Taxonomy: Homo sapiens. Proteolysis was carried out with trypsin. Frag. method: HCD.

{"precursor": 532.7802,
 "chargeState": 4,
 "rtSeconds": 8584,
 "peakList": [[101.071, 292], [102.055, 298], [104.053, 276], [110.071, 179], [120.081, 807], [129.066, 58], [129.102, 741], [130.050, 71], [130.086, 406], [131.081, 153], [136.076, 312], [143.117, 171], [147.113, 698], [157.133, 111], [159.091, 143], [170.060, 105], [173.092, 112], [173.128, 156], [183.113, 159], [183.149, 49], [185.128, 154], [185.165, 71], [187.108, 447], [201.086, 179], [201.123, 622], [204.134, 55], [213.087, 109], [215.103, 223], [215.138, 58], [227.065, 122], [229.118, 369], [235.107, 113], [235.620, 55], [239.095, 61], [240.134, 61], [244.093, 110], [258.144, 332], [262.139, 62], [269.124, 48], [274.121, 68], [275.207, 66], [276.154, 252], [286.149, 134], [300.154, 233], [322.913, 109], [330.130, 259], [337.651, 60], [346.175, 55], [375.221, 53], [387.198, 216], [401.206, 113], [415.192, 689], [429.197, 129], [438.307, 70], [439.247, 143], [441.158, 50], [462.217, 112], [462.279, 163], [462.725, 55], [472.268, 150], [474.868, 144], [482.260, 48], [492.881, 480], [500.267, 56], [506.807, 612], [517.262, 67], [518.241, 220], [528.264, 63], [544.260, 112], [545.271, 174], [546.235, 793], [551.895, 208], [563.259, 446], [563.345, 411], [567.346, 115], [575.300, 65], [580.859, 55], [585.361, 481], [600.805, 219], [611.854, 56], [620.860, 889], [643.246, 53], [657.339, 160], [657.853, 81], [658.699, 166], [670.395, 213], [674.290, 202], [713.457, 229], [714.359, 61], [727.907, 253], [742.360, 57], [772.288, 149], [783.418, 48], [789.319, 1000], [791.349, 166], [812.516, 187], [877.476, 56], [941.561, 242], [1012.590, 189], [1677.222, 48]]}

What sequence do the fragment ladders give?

With m/z 532.7802 and charge 4+, the precursor has a neutral mass of 2127.092 Da.

Reading from the C-terminal end, the y series starts at water plus a proton (19.018):
y1 147.113: +128.095 = K
y2 276.154: +129.041 = E
y3 375.221: +99.067 = V
y5 585.361: +210.140 = a gap (could be L/I + P, in either order)
y6 713.457: +128.096 = K
y7 812.516: +99.059 = V
y8 941.561: +129.045 = E
y9 1012.590: +71.029 = A
MH+ exceeds the last y ion by 1115.51, corresponding to an unassigned stretch

b ladder from the N-terminus, baseline proton = 1.007:
b1 130.050: +129.043 = a mass that would fit E
b2 286.149: +156.099 = R
b3 415.192: +129.043 = E
b4 546.235: +131.043 = M
b5 674.290: +128.055 = Q
b6 789.319: +115.029 = D

Given the precursor mass, the b ion at 789.319 and the y ion at 1012.590 break bonds that are 327.20 apart: an unassigned stretch

So far the sequence reads {129.043}REMQD{327.20}AEVK{210.140}VEK, with masses in place of the unread parts.

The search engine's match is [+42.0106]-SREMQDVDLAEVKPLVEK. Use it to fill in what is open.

[+42.0106]-S accounts for the 129.043 gap (calc. 129.043).
VDL accounts for the 327.20 gap (calc. 327.179).
PL accounts for the 210.140 gap (calc. 210.137).
The peptide's calculated mass is 2127.088 Da.

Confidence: 0.99
Identified fragments: Imm-Q = 101.071, a1 = 102.055, Imm-M = 104.053, y1-H2O = 129.102, b1 = 130.050, y1-NH3 = 130.086, y1 = 147.113, internal-LA-CO = 157.133, internal-AE-CO = 173.092, internal-LA = 185.128, internal-DV-CO = 187.108, internal-AE = 201.086, internal-DL-CO = 201.123, internal-DV = 215.103, internal-DL = 229.118, internal-QD = 244.093, y2-H2O = 258.144, b2-NH3 = 269.124, y2 = 276.154, b2 = 286.149, internal-DLA = 300.154, internal-DVD = 330.130, b5²⁺ = 337.651, y3 = 375.221, a3 = 387.198, b3 = 415.192, internal-DLAE = 429.197, internal-VKPL = 438.307, y8-H2O²⁺ = 462.279, y9²⁺ = 506.807, a4 = 518.241, b4 = 546.235, y10²⁺ = 563.345, y5-H2O = 567.346, y5 = 585.361, y11-H2O²⁺ = 611.854, y11²⁺ = 620.860, y12²⁺ = 670.395, b5 = 674.290, y6 = 713.457, y13²⁺ = 727.907, b6-NH3 = 772.288, y14-NH3²⁺ = 783.418, b6 = 789.319, y7 = 812.516, y8 = 941.561, y9 = 1012.590